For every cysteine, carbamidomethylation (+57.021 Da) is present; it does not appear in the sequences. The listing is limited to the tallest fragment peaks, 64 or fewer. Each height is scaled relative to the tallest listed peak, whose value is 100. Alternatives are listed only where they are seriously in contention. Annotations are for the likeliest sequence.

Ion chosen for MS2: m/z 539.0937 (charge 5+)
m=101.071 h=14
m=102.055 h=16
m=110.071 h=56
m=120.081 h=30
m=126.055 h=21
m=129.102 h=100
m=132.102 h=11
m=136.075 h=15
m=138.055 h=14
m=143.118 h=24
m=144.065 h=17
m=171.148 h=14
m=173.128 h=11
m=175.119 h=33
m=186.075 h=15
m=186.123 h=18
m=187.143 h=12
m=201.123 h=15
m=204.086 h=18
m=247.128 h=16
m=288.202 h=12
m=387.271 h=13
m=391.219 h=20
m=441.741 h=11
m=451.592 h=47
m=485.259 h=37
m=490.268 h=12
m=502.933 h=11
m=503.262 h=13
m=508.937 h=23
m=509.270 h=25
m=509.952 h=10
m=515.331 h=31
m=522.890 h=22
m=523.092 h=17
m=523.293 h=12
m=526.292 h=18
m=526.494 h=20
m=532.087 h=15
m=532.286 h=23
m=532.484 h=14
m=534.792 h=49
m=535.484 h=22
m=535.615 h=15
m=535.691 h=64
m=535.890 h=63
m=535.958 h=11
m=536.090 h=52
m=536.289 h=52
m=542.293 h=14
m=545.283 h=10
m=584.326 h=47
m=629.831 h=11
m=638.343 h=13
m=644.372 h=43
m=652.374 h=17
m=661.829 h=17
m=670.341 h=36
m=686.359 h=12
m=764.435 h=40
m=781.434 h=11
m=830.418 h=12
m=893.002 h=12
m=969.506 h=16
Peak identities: 175.119 (y1 +R), 288.202 (y2 +L), 387.271 (y3 +V), 515.331 (y4 +Q), 644.372 (y5 +E), 781.434 (y6 +H), 391.219 (y6++), 441.741 (y7++ +T), 969.506 (y8 +S), 485.259 (y8++), 534.792 (y9++ +V), 584.326 (y10++ +V), 451.592 (y12+++ +GK), 535.615 (y14+++ +HD), 670.341 (b11++), 508.937 (b13+++ +GK), 661.829 (b11-NH3++), 101.071 (a1), 526.292 (precursor-CH4SO^5), 535.691 (precursor-NH3^5), 186.123 (GK internal), 102.055 (imm E), 110.071 (imm H), 509.270 (b13+++ iso1), 526.494 (precursor-CH4SO^5 iso1), 535.890 (precursor-NH3^5 iso1), 536.090 (precursor-NH3^5 iso2), 536.289 (precursor-NH3^5 iso3)
Match: QIRTKVM[Oxidation]DVHDGKVVSTHEQVLR
Estimated confidence: very high
Elemental formula: C114H195N37O36S | Precursor error: +1.3 ppm | Protein: Keratin, type I cytoskeletal 14 (KRT14, P02533) | Protein positions: 447-469 | Protein's organism: Homo sapiens | Residues the ladder does not order: Q1-V9, H10-D11, G12-K13

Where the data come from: Material from Homo sapiens was analysed. Cleavage enzyme: trypsin. Peptides were fragmented with HCD.